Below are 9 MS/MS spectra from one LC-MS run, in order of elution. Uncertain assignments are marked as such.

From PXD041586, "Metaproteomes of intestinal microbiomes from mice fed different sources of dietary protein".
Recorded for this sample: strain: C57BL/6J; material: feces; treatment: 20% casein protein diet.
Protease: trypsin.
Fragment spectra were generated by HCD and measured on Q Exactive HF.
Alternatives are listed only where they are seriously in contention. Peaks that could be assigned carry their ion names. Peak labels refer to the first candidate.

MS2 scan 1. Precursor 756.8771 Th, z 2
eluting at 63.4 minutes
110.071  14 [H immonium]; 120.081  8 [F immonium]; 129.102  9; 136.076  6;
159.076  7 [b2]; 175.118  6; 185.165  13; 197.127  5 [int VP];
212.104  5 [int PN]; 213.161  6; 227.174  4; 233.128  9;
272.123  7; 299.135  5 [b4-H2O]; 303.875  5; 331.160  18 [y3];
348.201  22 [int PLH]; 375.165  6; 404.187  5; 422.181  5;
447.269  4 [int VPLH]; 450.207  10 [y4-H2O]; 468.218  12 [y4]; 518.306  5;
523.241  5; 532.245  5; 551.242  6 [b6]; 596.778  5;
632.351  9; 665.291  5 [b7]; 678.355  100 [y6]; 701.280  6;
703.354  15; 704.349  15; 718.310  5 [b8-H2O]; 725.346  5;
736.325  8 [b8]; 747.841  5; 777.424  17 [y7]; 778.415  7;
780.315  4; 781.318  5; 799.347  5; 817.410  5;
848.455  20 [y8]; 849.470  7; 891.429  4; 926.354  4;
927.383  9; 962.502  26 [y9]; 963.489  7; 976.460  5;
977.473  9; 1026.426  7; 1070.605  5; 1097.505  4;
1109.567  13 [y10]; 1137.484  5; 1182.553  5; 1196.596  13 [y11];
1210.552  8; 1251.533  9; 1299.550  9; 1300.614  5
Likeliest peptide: ASGTSFNAVPLHPNT
Est. probability: 99%
Monoisotopic mass: 1511.7369 Da; Error: +1.8 ppm; Protein match: Zymogen granule membrane protein 16 (Zg16, Q8K0C5); Position in protein: 123-137; Termini: one end was not made by the enzyme; Order not fixed by the main ion series: A1-S2, G3-T4, P10-L11, P13-T15

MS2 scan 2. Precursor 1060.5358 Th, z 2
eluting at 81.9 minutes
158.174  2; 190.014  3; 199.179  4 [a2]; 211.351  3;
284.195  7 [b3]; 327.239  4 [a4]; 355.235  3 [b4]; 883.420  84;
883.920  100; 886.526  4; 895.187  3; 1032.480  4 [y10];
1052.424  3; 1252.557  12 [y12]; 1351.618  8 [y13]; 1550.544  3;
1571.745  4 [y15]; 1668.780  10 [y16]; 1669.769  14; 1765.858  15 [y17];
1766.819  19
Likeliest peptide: LIGAPPGYVGYEEGGQLTEAV
Est. probability: 90%
Monoisotopic mass: 2119.0474 Da; Error: +4.6 ppm; Termini: one end was not made by the enzyme; Order not fixed by the main ion series: L1-G3, G7-Y8, G10-Y11, E12-V21

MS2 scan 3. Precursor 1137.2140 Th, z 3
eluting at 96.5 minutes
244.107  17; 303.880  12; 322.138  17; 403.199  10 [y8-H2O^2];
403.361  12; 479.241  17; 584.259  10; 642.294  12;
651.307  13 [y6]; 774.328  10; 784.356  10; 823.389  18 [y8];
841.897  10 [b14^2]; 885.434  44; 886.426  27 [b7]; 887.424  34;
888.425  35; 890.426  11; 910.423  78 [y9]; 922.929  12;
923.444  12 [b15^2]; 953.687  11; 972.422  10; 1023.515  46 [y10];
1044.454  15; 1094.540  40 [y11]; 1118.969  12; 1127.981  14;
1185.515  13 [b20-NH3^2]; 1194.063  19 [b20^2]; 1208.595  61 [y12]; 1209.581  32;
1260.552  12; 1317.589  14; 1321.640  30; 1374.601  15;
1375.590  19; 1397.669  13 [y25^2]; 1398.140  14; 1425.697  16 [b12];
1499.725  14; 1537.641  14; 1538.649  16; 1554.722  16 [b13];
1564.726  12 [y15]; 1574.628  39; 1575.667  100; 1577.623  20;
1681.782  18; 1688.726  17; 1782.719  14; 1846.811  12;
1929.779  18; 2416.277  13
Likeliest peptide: TN[+0.9840]NWVNRPPTLMEQYNEINAISTAC[+57.0215]SSGLK
Est. probability: 50%
Next best: TNN[+0.9840]WVNRPPTLMEQYNEINAISTAC[+57.0215]SSGLK [25%]; anything else [25%]
Positional isomers that this scan does not fully resolve.

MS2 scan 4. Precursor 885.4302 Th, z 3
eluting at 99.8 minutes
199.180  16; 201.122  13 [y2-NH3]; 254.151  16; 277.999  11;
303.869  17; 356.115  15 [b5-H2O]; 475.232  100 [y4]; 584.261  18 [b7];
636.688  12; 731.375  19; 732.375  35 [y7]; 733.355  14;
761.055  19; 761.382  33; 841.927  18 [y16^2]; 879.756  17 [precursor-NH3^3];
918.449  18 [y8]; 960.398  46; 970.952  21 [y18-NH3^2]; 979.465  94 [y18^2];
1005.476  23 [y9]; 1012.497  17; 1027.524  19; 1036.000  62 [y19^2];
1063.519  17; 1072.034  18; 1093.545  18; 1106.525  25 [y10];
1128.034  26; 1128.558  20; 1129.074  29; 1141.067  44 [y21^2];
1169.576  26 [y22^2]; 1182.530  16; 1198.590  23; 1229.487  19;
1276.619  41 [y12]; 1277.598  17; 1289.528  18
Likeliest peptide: GDSGGPLIC[+57.0215]DGVLHGITSWGSIPC[+57.0215]AK
Est. probability: 90%
Monoisotopic mass: 2653.2629 Da; Error: +2.2 ppm; Order not fixed by the main ion series: G1-G4, P6-L7, C9-D10, G11-H14, G15-I16, G20-I22, P23-K26

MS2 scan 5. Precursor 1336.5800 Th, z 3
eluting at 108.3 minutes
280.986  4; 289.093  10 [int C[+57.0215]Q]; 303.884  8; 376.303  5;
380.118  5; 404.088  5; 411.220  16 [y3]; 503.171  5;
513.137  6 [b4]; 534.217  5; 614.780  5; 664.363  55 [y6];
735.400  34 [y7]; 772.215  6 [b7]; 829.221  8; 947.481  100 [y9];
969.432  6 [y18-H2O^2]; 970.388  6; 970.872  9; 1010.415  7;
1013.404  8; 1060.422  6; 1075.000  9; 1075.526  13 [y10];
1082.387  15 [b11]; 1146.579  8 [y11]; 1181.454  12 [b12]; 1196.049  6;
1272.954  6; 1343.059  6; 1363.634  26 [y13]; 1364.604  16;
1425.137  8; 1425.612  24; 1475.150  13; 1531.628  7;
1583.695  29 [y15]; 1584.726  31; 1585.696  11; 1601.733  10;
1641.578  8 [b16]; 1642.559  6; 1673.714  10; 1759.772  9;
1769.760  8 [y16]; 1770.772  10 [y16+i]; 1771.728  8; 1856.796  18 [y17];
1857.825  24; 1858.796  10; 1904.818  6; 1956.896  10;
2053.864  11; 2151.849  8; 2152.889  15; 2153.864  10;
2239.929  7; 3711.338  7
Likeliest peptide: DSC[+57.0215]QGDSGGPVVC[+57.0215]NGELQGIVSWGYGC[+57.0215]AQPDAPGVYTK with a sodium ion in place of a proton (+21.982 Da); the site is not settled
Est. probability: 40%
Next best: anything else [60%]

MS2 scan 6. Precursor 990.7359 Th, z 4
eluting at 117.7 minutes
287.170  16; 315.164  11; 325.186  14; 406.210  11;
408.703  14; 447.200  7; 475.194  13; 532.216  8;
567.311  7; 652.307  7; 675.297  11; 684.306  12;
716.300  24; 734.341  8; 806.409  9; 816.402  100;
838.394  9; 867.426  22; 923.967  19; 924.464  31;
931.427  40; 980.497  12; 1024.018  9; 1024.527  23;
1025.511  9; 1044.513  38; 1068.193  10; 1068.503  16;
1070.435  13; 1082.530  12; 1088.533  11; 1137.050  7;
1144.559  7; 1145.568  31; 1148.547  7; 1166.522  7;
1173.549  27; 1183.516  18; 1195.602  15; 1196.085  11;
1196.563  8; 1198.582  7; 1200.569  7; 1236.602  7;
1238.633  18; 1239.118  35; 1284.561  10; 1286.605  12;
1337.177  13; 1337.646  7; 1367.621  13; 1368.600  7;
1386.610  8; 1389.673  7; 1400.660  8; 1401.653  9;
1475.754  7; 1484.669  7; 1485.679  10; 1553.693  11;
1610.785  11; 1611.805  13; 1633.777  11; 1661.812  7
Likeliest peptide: unassigned

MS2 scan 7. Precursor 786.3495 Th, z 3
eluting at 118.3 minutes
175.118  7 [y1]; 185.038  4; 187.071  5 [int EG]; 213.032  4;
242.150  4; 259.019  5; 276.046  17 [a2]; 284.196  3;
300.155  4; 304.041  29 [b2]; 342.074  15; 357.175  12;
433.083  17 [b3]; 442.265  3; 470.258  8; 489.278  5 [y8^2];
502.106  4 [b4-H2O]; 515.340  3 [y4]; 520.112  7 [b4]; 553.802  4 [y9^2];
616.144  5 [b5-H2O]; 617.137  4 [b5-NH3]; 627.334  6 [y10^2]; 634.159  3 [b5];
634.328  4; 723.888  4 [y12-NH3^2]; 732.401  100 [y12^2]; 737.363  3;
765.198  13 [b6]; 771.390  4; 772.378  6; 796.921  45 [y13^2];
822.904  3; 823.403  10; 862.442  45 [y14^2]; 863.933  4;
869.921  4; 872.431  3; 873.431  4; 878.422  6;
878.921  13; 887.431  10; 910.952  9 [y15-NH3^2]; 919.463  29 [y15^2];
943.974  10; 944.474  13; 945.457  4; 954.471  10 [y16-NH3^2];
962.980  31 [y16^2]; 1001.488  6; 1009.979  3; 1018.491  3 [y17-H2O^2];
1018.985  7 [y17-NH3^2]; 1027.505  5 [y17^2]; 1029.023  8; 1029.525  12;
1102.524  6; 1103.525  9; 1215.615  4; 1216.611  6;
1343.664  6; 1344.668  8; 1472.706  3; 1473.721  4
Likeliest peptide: C[+39.9949]C[+57.0215]ESNMEPLFEGYIEALRR
Est. probability: 90%
Monoisotopic mass: 2356.0286 Da; Error: -0.8 ppm; Order not fixed by the main ion series: C1-C2, P8-L9, G12-E15, A16-R18

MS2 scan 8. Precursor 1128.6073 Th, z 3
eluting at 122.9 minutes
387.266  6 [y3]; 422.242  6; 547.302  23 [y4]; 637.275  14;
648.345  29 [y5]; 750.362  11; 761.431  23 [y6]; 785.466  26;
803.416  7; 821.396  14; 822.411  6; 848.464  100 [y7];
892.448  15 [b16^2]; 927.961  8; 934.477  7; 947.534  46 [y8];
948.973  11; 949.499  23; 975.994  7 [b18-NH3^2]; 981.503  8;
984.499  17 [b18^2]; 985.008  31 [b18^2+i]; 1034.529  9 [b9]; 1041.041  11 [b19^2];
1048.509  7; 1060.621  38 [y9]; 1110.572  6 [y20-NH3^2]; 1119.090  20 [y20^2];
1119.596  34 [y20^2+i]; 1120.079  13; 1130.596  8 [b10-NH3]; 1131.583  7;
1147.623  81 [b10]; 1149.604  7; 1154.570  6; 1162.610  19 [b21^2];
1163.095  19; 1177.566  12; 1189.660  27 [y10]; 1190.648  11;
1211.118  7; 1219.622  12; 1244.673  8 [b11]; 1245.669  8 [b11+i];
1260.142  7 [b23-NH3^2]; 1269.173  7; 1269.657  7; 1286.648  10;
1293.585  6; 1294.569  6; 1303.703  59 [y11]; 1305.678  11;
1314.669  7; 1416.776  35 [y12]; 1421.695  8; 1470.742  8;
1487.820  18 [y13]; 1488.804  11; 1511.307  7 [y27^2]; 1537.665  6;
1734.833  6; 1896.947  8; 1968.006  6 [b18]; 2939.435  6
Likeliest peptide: NTFPPQVHLLPPPSEELALNELVSLTC[+57.0215]LVR
Est. probability: 50%
Next best: NTFPPQVHLIPPPSEELALNELVSLTC[+57.0215]LVR [50%]
These differ only by I and L, which have the same mass.

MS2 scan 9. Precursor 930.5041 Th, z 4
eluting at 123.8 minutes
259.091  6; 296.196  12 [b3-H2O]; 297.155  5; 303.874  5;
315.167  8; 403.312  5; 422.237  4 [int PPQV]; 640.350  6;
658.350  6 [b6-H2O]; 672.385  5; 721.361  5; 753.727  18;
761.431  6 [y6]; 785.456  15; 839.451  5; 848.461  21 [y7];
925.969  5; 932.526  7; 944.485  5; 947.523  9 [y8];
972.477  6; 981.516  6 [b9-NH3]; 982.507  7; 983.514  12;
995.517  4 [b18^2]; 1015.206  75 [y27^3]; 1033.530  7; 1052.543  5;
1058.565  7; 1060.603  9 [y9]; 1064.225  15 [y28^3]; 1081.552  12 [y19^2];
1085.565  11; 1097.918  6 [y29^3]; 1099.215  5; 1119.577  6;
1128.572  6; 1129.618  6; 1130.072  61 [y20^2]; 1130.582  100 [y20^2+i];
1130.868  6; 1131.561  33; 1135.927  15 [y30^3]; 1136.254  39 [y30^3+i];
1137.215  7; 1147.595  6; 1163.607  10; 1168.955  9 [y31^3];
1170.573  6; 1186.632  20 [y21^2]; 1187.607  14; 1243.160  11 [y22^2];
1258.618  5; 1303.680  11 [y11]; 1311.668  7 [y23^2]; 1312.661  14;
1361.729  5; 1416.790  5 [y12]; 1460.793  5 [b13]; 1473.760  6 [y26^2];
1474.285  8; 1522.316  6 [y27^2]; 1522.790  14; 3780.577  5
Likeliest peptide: ITVNTFPPQVHLLPPPSEELALNELVSLTC[+57.0215]LVR and a sodium ion in place of a proton (+21.982 Da), position not fixed by the fragments
Est. probability: 90%